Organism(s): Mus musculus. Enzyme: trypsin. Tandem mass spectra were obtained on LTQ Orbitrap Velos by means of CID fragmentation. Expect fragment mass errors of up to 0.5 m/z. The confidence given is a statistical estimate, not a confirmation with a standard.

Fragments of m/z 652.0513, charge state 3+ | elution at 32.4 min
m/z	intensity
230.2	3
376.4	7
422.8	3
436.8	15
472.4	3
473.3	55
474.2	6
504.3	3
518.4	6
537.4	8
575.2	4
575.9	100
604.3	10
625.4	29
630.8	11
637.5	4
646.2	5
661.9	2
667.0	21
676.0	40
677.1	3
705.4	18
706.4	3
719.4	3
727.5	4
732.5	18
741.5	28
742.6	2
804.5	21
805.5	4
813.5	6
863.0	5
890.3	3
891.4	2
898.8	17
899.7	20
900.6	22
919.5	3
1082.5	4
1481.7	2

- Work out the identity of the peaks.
  m/z 376.4: y1
m/z 436.8: b4++
m/z 473.3: y2
m/z 474.2: y2 isotope
m/z 518.4: b5++
m/z 575.9: b6++
m/z 604.3: y3
m/z 625.4: b7++
m/z 646.2: precursor-H2O+++
m/z 667.0: b8-H2O++
m/z 676.0: b8++
m/z 705.4: y4
m/z 706.4: y4 isotope
m/z 732.5: b9-H2O++
m/z 741.5: b9++
m/z 804.5: y5
m/z 805.5: y5 isotope
m/z 813.5: y10++
m/z 919.5: y6
m/z 1082.5: y7
m/z 1481.7: b9

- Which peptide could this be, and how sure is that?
  [+229.1629]-VK[+229.1629]GEYDVTMPK[+229.1629]
P(correct): 0.99

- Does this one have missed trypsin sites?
  Missed cleavage count: 1; located after K2.